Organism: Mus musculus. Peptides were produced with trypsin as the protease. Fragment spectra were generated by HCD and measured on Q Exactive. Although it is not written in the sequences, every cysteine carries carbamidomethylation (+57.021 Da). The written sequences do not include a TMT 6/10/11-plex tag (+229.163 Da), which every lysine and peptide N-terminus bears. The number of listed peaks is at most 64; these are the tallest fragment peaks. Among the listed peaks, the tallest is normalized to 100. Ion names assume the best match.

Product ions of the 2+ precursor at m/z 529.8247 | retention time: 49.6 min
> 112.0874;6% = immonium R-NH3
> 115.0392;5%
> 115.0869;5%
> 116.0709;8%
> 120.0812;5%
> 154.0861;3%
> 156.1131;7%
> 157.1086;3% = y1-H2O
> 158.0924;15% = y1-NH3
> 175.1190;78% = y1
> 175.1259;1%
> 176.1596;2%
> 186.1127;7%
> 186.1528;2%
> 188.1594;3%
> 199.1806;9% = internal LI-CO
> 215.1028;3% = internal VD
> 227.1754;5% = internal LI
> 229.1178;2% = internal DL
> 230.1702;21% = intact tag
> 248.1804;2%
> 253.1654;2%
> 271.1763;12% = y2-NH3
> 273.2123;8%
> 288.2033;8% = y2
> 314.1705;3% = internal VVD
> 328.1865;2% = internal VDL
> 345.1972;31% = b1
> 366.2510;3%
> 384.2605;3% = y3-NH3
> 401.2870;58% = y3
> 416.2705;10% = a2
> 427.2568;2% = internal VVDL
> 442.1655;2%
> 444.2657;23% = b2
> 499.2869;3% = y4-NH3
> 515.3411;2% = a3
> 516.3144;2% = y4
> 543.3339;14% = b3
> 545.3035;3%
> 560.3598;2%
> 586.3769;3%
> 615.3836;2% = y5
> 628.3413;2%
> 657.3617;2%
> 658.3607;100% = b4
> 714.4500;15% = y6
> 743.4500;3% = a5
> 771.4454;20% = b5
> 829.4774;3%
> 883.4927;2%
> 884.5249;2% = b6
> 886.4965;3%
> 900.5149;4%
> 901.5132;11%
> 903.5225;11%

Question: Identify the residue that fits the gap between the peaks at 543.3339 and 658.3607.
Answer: A gap of 115.0268 fits aspartate (D), residue mass 115.0269.

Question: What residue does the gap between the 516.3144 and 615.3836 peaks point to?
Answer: Peak-to-peak difference 99.0692; matches valine (V), residue mass 99.0684.

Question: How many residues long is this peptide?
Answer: Number of residues: 7.

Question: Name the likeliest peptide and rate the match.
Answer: DVVDLIR [0.95]

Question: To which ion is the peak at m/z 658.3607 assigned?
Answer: What appears at m/z 658.3607 is b4, namely the first 4 residues (DVVD), charge 1+.

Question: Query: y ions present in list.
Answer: y1, y2, y3, y4, y5 and y6.

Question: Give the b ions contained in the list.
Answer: b1, b2, b3, b4, b5 and b6.

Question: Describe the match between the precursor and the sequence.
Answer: Calculated m/z 529.8240 implies an error of +1.3 ppm.